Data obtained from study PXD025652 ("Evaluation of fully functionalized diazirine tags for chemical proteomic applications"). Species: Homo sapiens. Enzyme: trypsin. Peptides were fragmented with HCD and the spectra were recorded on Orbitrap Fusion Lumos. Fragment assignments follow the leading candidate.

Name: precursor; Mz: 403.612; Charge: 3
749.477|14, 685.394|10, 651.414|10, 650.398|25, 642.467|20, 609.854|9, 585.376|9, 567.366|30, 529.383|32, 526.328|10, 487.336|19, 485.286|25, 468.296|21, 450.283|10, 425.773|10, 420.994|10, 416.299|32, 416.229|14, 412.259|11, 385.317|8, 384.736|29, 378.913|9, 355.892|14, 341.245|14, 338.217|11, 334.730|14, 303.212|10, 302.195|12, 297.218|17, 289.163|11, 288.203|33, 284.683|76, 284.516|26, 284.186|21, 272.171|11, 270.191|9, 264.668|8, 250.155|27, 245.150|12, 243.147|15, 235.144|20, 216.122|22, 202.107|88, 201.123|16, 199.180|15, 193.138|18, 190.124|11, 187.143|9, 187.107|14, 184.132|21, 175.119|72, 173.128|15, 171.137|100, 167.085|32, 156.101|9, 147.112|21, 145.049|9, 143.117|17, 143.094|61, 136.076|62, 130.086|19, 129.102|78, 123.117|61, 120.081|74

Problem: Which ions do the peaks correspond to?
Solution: y1+ 175.119 | b2+ 270.191 | b5++ 284.186 | y2+ 288.203 | y3+ 416.299 | b4-H2O+ 450.283 | b4+ 468.296 | y4+ 529.383 | b5+ 567.366 | y5+ 642.467

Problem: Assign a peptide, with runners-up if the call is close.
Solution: RLPTVLLKLR
Estimated probability: 99%
Also possible: n/a

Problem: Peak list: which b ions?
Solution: b2, b4 and b5.

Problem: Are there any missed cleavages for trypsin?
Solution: 2, namely after R1 and K8.

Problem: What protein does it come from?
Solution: U3 small nucleolar ribonucleoprotein protein IMP3 (IMP3, Q9NV31), residues 110 to 119.

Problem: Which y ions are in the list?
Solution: y1, y2, y3, y4 and y5.